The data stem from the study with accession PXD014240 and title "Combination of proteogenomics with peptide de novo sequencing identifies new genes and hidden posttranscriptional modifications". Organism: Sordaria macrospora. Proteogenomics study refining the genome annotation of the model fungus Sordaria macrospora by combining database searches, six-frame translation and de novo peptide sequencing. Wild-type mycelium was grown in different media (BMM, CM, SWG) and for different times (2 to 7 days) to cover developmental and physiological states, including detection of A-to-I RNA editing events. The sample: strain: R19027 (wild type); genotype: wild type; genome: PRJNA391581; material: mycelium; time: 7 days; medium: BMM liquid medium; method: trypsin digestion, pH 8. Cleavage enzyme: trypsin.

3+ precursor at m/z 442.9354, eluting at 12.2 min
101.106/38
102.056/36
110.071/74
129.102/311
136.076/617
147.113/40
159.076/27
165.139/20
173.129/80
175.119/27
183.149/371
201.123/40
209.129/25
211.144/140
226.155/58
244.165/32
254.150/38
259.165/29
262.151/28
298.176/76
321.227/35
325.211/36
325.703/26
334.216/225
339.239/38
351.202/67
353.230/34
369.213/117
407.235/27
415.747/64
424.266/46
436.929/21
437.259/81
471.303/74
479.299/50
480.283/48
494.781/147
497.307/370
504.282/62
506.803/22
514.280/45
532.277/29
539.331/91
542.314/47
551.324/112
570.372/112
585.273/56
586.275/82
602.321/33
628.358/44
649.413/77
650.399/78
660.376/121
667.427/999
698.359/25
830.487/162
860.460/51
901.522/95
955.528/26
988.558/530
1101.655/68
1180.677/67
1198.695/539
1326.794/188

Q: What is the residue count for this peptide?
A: Length: 12 residues.

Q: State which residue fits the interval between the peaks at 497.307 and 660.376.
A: Spacing 163.069 -> tyrosine (Y), residue mass 163.063.

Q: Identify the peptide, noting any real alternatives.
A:
#1 KPISAYPVRAPK | 0.99

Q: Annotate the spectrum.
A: 101.106 a1 | 129.102 y1-18 | 136.076 imm Y | 147.113 y1 | 159.076 internal-SA | 173.129 internal-IS-28 | 183.149 internal-PI-28 | 201.123 internal-IS | 209.129 b2-17 | 211.144 internal-PI | 226.155 b2 | 244.165 y2 | 298.176 y3-17 | 321.227 b3-18 | 325.703 y6-17^2+ | 334.216 y6^2+ | 339.239 b3 | 353.230 internal-PVR | 369.213 internal-PISA | 407.235 y7-17^2+ | 415.747 y7^2+ | 424.266 internal-PVRA | 436.929 precursor-18^3+ | 437.259 precursor-17^3+ | 471.303 y4 | 479.299 b5-18 | 480.283 b5-17 | 494.781 y9^2+ | 497.307 b5 | 506.803 b9^2+ | 532.277 internal-PISAY | 542.314 b10^2+ | 551.324 y10^2+ | 570.372 y5 | 650.399 y6-17 | 660.376 b6 | 667.427 y6 | 830.487 y7 | 901.522 y8 | 988.558 y9 | 1180.677 b11 | 1198.695 y11 | 1326.794 precursor

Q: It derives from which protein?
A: Alpha-mannosidase (SMACR_00353, A0A8S8ZHH8), residues 10 to 21.

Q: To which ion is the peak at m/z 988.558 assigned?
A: m/z 988.558 = y9; the last 9 residues (SAYPVRAPK), charge 1+.